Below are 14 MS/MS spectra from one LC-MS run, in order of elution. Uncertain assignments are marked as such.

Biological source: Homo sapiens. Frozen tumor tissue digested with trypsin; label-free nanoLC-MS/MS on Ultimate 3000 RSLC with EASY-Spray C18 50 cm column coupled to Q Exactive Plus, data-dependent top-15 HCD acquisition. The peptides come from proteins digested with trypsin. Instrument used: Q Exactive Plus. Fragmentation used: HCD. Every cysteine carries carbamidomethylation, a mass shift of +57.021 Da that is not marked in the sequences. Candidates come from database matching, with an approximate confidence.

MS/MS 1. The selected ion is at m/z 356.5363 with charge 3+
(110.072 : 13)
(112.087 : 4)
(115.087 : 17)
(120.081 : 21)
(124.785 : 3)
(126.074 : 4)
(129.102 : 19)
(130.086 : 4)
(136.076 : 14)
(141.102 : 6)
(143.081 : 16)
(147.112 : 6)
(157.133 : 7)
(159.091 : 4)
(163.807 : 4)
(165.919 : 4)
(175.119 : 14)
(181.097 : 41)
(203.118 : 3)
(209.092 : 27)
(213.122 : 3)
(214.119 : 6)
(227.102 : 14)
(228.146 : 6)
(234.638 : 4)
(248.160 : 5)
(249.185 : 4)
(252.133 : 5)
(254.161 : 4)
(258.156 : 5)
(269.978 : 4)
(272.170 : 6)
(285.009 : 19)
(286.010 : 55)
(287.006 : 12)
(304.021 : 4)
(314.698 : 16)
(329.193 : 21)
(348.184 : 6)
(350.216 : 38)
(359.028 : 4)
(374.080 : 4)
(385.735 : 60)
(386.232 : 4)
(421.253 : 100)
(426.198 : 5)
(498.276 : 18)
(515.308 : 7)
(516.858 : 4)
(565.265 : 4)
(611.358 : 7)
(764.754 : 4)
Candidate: EPAAAISRPR
Chance of being right: 99%
PTMs: none | Cleavages seen: 7 of 9
Interpreted peaks: y(8)^2 = 421.253; y(7)^2 = 385.735; y(6)^2 = 350.216; b(2)-H2O = 209.092; y(4)-NH3 = 498.276; int AA-CO = 115.087; int AA = 143.081; y(5)^2 = 314.698; b(2) = 227.102; y(1) = 175.119; y(5)-NH3 = 611.358; y(4) = 515.308; y(2) = 272.170; int AAA = 214.119; y(4)^2 = 258.156; imm. R-NH3 = 112.087; y(2)-H2O = 254.161

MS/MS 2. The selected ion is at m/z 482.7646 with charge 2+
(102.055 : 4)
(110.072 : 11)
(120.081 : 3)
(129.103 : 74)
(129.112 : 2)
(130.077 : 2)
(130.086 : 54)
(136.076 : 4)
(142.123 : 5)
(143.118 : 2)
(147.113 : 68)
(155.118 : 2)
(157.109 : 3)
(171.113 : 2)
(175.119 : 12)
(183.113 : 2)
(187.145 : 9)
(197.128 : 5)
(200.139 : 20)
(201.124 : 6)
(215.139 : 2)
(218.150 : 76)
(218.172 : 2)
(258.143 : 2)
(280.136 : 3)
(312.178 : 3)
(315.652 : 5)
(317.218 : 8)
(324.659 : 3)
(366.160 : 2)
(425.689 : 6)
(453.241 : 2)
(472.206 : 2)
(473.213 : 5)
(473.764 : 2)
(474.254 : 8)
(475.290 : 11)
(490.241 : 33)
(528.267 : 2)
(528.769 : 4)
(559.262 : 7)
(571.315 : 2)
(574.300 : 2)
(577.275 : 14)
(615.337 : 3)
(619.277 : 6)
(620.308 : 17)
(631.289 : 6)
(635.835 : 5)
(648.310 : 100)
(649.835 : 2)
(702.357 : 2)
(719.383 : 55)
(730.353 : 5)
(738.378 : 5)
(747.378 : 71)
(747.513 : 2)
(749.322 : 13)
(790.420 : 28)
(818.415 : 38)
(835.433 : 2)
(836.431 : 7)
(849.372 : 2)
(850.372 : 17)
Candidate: RAFDSAVAK
Chance of being right: 99%
PTMs: none | Cleavages seen: 5 of 8
Interpreted peaks: b(6) = 648.310; y(2) = 218.150; y(1)-H2O = 129.103; b(7) = 747.378; y(1) = 147.113; a(7) = 719.383; y(1)-NH3 = 130.086; b(8) = 818.415; b(4) = 490.241; a(8) = 790.420; y(2)-H2O = 200.139; b(5) = 577.275; y(5) = 475.290; p-NH3^2 = 474.254; y(3) = 317.218; b(5)-H2O = 559.262; y(2)-NH3 = 201.124; b(6)-NH3 = 631.289; b(4)-NH3 = 473.213; b(6)-H2O^2 = 315.652; b(7)-NH3 = 730.353; b(6)^2 = 324.659; b(5)-H2O^2 = 280.136; imm. F = 120.081; p-H2O^2 = 473.764; a(1) = 129.112; int AV-CO = 143.118; int SAV = 258.143; int AV = 171.113

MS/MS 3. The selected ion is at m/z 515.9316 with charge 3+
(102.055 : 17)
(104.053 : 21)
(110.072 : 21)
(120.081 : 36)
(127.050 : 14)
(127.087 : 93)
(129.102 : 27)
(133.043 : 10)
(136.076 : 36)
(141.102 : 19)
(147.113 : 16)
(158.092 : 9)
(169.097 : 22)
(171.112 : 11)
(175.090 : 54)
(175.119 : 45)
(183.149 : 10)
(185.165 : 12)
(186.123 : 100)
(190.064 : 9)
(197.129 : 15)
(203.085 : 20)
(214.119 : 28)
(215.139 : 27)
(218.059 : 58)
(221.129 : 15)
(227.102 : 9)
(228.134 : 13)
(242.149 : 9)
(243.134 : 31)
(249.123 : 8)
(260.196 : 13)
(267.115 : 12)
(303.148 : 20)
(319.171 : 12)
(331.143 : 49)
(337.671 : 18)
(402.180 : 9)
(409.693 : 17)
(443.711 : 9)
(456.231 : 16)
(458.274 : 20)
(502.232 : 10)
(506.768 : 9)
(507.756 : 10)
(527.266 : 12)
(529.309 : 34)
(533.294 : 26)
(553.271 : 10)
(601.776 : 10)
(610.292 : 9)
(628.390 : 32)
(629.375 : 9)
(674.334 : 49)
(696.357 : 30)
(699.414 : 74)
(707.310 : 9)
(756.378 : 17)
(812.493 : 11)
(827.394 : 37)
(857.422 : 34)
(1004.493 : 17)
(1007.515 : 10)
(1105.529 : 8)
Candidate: NVINTFTQTAHSGR
Chance of being right: 99%
PTMs: none | Cleavages seen: 10 of 13
Interpreted peaks: a(2) = 186.123; y(1) = 175.119; imm. F = 120.081; y(8) = 857.422; b(2) = 214.119; imm. H = 110.072; y(7) = 756.378; y(9) = 1004.493; y(4) = 456.231; y(5) = 527.266; y(3) = 319.171; y(10)^2 = 553.271; y(11)-NH3^2 = 601.776; y(11)^2 = 610.292; y(1)-NH3 = 158.092; y(10) = 1105.529

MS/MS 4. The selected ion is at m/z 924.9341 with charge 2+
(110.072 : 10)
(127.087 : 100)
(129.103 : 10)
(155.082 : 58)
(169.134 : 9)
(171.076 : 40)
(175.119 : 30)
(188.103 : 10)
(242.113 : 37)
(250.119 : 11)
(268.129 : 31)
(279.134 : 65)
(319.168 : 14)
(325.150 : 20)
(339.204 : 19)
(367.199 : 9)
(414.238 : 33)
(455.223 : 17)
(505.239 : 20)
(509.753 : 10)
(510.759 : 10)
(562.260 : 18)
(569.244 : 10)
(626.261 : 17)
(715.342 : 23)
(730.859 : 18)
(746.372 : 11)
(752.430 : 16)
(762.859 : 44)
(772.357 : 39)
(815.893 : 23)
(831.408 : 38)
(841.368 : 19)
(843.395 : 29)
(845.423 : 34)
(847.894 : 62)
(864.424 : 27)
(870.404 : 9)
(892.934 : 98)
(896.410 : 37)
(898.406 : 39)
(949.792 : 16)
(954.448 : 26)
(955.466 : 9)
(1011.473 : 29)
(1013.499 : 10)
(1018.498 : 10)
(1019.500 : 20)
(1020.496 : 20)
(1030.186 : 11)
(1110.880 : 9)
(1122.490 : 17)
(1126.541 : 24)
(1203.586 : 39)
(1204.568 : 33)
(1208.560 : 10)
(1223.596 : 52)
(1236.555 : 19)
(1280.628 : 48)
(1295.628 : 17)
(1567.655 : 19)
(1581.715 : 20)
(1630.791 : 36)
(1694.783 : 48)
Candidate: no confident match

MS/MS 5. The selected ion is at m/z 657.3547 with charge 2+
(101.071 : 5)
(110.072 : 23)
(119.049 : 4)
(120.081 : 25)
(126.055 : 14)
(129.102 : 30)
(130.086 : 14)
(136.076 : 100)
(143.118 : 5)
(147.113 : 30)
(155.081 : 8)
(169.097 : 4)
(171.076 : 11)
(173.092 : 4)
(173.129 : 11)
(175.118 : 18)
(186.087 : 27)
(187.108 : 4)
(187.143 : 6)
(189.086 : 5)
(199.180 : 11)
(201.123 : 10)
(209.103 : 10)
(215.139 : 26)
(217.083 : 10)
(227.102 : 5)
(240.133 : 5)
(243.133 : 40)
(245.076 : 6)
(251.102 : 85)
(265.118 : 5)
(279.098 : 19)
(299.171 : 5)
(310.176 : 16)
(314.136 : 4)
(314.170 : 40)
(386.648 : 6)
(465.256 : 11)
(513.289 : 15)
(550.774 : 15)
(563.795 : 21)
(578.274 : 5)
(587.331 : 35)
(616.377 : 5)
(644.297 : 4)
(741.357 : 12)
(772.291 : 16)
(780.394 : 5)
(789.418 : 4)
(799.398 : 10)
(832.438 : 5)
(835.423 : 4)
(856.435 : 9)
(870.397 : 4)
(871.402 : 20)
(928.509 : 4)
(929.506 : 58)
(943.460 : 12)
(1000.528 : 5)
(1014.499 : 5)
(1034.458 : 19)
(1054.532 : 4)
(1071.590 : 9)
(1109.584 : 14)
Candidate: LEAAPSEAALVSR
Chance of being right: 99%
PTMs: none | Cleavages seen: 6 of 12
Interpreted peaks: y(9) = 929.506; b(2) = 243.133; b(3) = 314.170; a(2) = 215.139; y(1) = 175.118; y(9)^2 = 465.256; y(11) = 1071.590; y(6) = 616.377; y(10) = 1000.528; int AAP = 240.133; y(8) = 832.438; int PSE = 314.136; y(11)-NH3 = 1054.532

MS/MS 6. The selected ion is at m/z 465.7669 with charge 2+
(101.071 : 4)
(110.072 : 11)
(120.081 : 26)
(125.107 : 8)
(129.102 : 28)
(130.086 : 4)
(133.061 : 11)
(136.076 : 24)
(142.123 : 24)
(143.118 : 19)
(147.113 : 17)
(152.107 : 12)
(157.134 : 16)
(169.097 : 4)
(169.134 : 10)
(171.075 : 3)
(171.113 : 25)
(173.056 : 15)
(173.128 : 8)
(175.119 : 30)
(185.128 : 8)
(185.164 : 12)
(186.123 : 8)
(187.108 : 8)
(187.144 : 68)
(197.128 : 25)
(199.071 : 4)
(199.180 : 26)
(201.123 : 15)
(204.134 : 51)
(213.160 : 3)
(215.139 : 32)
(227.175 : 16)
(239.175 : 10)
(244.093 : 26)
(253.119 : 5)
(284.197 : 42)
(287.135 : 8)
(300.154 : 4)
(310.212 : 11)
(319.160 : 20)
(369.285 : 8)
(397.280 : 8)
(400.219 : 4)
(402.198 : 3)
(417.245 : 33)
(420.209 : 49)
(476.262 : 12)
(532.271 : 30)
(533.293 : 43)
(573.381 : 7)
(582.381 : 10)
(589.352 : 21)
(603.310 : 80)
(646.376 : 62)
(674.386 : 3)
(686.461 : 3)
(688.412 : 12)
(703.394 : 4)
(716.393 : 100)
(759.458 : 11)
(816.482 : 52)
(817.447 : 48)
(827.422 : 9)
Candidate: LTLADIER
Chance of being right: 99%
PTMs: none | Cleavages seen: 6 of 7
Interpreted peaks: y(6) = 716.393; y(5) = 603.310; a(2) = 187.144; y(7) = 817.447; y(3) = 417.245; b(2) = 215.139; y(4) = 532.271; y(1) = 175.119; b(2)-H2O = 197.128; b(3)-H2O = 310.212; y(2)-NH3 = 287.135; int LAD = 300.154; y(3)-NH3 = 400.219

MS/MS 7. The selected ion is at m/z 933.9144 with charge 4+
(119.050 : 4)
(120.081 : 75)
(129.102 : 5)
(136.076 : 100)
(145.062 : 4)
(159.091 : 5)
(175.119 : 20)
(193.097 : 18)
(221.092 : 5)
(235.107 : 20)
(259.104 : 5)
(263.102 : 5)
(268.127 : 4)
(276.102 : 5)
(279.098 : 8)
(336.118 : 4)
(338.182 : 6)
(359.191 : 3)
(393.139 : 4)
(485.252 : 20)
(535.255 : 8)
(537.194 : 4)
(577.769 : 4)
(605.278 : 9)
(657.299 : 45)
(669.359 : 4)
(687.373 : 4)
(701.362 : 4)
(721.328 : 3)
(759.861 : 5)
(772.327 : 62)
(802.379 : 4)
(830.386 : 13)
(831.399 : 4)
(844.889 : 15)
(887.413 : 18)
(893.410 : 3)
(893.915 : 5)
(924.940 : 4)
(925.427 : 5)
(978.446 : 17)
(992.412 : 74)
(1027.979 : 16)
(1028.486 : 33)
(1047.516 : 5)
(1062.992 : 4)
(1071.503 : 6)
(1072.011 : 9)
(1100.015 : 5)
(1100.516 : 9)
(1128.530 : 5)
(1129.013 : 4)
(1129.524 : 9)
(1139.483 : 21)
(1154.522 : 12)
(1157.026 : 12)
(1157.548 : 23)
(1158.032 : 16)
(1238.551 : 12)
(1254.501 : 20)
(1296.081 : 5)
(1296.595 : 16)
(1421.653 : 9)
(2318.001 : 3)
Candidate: none found

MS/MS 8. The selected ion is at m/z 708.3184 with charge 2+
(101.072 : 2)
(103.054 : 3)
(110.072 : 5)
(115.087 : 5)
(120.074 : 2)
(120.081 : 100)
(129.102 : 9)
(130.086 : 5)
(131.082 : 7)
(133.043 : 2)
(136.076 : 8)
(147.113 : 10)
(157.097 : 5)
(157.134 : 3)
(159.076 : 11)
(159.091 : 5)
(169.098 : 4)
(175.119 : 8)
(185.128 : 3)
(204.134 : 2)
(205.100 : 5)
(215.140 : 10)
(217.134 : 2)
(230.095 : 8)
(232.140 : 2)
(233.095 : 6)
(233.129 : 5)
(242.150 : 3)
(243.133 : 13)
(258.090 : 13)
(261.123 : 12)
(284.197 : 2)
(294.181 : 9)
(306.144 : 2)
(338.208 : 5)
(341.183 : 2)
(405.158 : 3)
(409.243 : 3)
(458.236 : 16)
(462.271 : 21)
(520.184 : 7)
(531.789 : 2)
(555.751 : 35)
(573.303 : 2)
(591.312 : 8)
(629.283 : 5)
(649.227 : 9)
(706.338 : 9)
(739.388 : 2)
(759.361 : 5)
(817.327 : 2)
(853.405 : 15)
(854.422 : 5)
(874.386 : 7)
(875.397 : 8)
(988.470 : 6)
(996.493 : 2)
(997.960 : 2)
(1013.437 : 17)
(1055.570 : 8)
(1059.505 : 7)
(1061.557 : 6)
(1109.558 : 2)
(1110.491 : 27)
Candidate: SAFPCFDEPAFK
Chance of being right: 99%
PTMs: only the fixed ones | Cleavages seen: 9 of 11
Interpreted peaks: imm. F = 120.081; y(9)^2 = 555.751; y(9) = 1110.491; y(4) = 462.271; y(8) = 1013.437; y(7) = 853.405; int PC = 258.090; b(2) = 159.076; y(1) = 147.113; y(1)-H2O = 129.102; y(6) = 706.338; int PCFDE = 649.227; y(2) = 294.181; y(5) = 591.312; int PC-CO = 230.095; a(2) = 131.082; int PCFD = 520.184; y(10)^2 = 629.283; y(1)-NH3 = 130.086; int PA = 169.098; int FPC = 405.158; y(5)-H2O = 573.303; b(3) = 306.144; imm. C(cam) = 133.043

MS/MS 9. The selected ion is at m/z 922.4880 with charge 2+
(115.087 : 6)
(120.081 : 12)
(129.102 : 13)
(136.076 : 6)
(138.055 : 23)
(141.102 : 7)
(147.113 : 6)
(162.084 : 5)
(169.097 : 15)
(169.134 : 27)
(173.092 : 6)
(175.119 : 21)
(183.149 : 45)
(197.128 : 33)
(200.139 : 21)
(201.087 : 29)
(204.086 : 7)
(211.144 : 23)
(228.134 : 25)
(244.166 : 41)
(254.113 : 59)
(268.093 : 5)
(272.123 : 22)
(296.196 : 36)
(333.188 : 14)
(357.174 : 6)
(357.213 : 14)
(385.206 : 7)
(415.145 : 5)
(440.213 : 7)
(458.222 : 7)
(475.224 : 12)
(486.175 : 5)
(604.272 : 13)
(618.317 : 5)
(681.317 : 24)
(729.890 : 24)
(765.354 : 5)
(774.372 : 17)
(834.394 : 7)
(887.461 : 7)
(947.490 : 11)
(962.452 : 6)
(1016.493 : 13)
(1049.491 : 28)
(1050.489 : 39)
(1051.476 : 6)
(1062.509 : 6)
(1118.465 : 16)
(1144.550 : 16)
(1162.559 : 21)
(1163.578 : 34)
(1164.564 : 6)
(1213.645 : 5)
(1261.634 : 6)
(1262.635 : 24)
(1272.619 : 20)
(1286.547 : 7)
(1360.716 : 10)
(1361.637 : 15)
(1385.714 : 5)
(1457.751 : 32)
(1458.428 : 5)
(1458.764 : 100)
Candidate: no confident match

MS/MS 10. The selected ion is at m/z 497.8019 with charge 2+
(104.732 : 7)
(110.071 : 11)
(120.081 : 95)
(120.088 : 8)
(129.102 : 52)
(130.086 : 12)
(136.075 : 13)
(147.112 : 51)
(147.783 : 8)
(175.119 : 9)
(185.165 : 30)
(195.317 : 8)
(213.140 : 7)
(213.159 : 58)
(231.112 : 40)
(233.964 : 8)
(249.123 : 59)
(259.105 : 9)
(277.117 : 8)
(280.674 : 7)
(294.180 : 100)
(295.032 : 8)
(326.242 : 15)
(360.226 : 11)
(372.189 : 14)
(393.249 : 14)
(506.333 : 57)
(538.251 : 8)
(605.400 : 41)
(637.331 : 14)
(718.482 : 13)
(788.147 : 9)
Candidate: EFLVLVFK
Chance of being right: 99%
PTMs: none | Cleavages seen: 6 of 7
Interpreted peaks: y(2) = 294.180; imm. F = 120.081; a(2) = 249.123; int LV = 213.159; y(4) = 506.333; y(1)-H2O = 129.102; y(1) = 147.112; y(5) = 605.400; int LV-CO = 185.165; int LVL = 326.242; b(3)-H2O = 372.189; y(3) = 393.249; y(6) = 718.482; y(1)-NH3 = 130.086; int FLV = 360.226; b(2)-H2O = 259.105; b(2) = 277.117

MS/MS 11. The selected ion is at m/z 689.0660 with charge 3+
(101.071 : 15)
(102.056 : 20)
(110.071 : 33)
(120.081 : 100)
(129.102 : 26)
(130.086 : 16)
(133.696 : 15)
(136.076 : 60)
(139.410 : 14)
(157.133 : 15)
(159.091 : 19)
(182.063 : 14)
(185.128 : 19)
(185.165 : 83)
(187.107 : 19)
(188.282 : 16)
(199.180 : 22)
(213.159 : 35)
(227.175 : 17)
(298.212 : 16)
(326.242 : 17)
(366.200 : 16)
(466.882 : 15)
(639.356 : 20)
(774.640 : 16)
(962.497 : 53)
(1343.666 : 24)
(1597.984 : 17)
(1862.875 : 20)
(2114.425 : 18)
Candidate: VILALVLPFHPYVENVGGK
Chance of being right: 60%
Interpreted peaks: imm. F = 120.081; a(2) = 185.165; imm. Y = 136.076; y(9) = 962.497; b(2) = 213.159; imm. H = 110.071; y(1)-H2O = 129.102; y(12) = 1343.666; int IL-CO = 199.180; imm. E = 102.056; int LA = 185.128; y(2)-NH3 = 187.107; int IL = 227.175; b(3) = 326.242; int ILA = 298.212; y(1)-NH3 = 130.086; int LA-CO = 157.133

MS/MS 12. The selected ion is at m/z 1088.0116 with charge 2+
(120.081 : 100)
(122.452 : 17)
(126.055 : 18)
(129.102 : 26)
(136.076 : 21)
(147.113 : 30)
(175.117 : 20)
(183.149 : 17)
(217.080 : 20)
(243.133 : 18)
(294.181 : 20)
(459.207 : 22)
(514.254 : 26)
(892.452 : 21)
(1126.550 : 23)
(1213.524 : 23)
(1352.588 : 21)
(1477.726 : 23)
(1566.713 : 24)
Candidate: no peptide assigned

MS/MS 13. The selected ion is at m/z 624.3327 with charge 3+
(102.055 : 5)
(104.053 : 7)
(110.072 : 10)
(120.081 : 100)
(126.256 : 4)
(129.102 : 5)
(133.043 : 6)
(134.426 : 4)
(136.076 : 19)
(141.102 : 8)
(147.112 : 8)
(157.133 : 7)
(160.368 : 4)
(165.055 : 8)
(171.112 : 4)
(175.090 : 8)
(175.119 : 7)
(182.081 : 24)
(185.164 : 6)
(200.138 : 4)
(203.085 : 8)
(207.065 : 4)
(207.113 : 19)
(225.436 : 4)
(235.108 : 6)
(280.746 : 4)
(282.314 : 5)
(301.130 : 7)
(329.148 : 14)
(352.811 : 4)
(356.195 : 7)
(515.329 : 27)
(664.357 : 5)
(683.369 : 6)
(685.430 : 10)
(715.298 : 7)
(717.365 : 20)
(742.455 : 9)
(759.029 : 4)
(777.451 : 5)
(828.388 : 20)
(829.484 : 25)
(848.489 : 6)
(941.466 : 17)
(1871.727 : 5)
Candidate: no confident match

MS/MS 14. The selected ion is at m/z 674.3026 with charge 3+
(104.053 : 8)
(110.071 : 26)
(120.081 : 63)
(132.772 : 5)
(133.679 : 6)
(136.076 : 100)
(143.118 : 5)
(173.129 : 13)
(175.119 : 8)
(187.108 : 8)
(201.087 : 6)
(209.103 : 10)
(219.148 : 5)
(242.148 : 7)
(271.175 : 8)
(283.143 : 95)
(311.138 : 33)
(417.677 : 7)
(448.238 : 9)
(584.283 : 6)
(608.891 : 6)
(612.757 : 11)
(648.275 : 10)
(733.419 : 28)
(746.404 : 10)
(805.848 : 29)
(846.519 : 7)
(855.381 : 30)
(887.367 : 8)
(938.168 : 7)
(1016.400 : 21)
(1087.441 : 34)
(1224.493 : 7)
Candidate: unidentified